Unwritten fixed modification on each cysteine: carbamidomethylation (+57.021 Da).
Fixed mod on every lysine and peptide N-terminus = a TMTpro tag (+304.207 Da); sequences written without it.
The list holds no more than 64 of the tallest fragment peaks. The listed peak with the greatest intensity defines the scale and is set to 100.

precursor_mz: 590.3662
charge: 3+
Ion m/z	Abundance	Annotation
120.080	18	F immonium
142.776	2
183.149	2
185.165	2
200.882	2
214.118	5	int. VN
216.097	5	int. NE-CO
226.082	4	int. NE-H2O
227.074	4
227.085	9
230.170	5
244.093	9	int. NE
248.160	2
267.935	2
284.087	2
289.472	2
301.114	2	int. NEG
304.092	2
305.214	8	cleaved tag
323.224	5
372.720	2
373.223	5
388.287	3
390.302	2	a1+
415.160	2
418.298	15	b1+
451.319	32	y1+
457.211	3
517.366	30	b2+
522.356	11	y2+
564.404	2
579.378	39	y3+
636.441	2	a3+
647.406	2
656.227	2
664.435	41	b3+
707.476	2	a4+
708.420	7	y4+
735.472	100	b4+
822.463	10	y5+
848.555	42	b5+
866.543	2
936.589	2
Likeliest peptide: LVFALVNEGAK
Certainty: very high, 99%
Could also be: n/a
Modified residues: only the fixed ones | Formula: C70[13C]14H139N15[15N]4O21 | Calculated mass: 1768.0744 Da | Precursor error: +1.3 ppm | Matched intensity: 86% | Backbone bonds with an ion: 10 of 10 | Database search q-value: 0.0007 | Order taken from the database: none

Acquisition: The protease here was trypsin. Instrument of acquisition: Orbitrap Exploris 480. The software merged each recognised isotope cluster into one peak at charge 1.